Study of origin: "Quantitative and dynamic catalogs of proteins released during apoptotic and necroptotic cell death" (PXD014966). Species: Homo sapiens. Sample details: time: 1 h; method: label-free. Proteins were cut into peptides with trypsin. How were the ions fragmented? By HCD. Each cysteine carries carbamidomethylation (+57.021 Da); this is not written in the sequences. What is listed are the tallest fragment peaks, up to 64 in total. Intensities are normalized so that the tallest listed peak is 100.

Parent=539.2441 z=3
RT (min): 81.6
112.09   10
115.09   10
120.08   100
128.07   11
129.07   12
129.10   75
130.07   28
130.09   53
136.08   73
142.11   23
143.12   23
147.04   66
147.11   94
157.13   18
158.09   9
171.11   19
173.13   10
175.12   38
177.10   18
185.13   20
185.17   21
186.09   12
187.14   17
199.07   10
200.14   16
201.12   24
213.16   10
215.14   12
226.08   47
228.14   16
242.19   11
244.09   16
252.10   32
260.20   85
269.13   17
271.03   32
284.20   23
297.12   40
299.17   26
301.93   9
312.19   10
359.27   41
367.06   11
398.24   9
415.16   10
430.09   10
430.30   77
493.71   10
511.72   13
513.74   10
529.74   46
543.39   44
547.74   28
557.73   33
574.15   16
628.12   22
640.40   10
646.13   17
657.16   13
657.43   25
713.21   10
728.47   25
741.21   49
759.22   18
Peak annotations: 147.11 = y1, 260.20 = y2, 359.27 = y3, 430.30 = y4, 543.39 = y5, 657.43 = y6, 728.47 = y7, 244.09 = b2, 646.13 = b5, 759.22 = b6, 129.10 = y1-H2O, 130.09 = y1-NH3, 242.19 = y2-H2O, 640.40 = y6-NH3, 226.08 = b2-H2O, 297.12 = b3-H2O, 628.12 = b5-H2O, 741.21 = b6-H2O, 143.12 = internal AV-CO, 157.13 = internal LA-CO, 158.09 = internal NA-CO, 171.11 = internal AV, 185.13 = internal LA, 185.17 = internal VL-CO, 186.09 = internal NA, 200.14 = internal NL-CO, 213.16 = internal VL, 228.14 = internal NL, 284.20 = internal LAV, 299.17 = internal ANL, 398.24 = internal NLAV, 136.08 = imm. Y
Best hit: ENAYDLEANLAVLK, carrying an iron(III) ion in place of three protons (+52.911 Da) at an undetermined site
Posterior probability: 0.90
Protein: Eukaryotic translation initiation factor 3 subunit K (EIF3K, Q9UBQ5)
Residues: 39-52
Organism: Homo sapiens
Observed mass: 1614.710 Da